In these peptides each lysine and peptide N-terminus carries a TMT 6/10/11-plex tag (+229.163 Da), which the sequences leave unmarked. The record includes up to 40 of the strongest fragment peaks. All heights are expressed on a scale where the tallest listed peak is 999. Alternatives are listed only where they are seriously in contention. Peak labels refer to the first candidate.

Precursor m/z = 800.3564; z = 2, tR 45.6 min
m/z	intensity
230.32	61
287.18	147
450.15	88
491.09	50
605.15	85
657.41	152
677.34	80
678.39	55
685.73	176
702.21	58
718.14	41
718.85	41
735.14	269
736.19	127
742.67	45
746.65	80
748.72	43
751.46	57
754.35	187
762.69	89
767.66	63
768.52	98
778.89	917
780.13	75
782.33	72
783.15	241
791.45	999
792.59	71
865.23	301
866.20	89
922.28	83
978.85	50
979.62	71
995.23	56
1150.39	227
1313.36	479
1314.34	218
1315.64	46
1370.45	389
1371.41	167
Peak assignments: 287.18: y4, 450.15: y5 +Y, 735.14: y9, 995.23: y11 +PY, 491.09: b2 +NM[Oxidation], 605.15: b4 +GG, 702.21: b5 +P, 865.23: b6 +Y, 922.28: b7 +G, 1150.39: b10 +GGN, 1313.36: b11 +Y, 1370.45: b12 +G, 718.14: y9-NH3, 791.45: precursor-H2O^2+, 736.19: y9 isotope, 866.20: b6 isotope, 1314.34: b11 isotope, 1371.41: b12 isotope
Top hit: NM[Oxidation]GGPYGGGNYGPGG (prob. 99%)
Formula: C65[13C]4H99N18[15N]O23S
Matched intensity: 58%
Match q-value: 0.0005
Peptide ends: one end was not made by the enzyme

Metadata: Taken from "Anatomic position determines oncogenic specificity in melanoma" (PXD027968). Sample from Homo sapiens. Conditions of this sample: strain: WM3918; material: melanoma cells; genotype: CRKL overexpression; extract: anti-V5 immunoprecipitation; multiplexed groups: V5-tagged CRKL bait (6 replicates) and untagged CRKL control (5 replicates). Peptides were generated by digestion with trypsin. Run on Orbitrap Fusion Lumos, fragmented with CID. The fragment scans are low resolution (about ±0.5 m/z).